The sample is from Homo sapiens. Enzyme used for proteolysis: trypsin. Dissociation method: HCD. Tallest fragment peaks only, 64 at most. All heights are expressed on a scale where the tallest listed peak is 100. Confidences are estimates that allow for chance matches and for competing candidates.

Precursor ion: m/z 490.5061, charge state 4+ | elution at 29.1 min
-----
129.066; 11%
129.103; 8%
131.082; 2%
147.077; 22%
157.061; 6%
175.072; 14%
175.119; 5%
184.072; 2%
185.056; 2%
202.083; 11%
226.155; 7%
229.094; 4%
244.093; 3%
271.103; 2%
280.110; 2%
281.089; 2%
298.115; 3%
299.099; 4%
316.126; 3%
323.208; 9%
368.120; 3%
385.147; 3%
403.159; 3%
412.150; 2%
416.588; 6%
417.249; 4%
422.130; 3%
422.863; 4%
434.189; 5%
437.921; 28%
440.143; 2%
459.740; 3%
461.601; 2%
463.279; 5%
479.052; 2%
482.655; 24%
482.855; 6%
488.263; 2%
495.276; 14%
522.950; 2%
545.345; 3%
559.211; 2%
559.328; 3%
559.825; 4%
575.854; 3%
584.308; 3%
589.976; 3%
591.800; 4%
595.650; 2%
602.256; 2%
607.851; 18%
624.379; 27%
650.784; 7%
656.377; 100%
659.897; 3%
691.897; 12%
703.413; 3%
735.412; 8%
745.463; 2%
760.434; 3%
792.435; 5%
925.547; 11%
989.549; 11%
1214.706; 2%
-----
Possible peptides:
1. SSSNNSAPPKPM[+15.9949]SLKIER	very high, 99%
Modified residues: oxidation on M12
Precursor error: +3.1 ppm
Intensity explained: 75%
Bond coverage: 12 of 17
Source protein: T-complex protein 10A homolog 1 (TCP10L, Q8TDR4)
Position in protein: 157-174
Neutral mass: 1957.995 Da
Marked peaks: a2 = 147.08 | b2-H2O = 157.06 | b2 = 175.07 | y1 = 175.12 | internal-SN-H2O = 184.07 | internal-SN = 202.08 | internal-PK = 226.16 | internal-NN = 229.09 | b3-H2O = 244.09 | internal-SNN-H2O = 298.12 | internal-SNN = 316.13 | internal-PPK = 323.21 | internal-SSNN = 403.16 | y3 = 417.25 | y11³⁺ = 437.92 | y12³⁺ = 461.60 | y8-CH4SO²⁺ = 463.28 | y8²⁺ = 495.28 | y4 = 545.35 | b6-H2O = 559.21 | y9²⁺ = 559.33 | y9²⁺ isotope = 559.83 | y10-CH4SO²⁺ = 575.85 | y16³⁺ = 595.65 | y10²⁺ = 607.85 | y11-CH4SO²⁺ = 624.38 | y11²⁺ = 656.38 | y12-CH4SO²⁺ = 659.90 | y12²⁺ = 691.90 | y13-CH4SO²⁺ = 703.41 | y13²⁺ = 735.41 | y6 = 745.46 | y14-CH4SO²⁺ = 760.43 | y14²⁺ = 792.44 | y8-CH4SO = 925.55 | y8 = 989.55 | y10 = 1214.71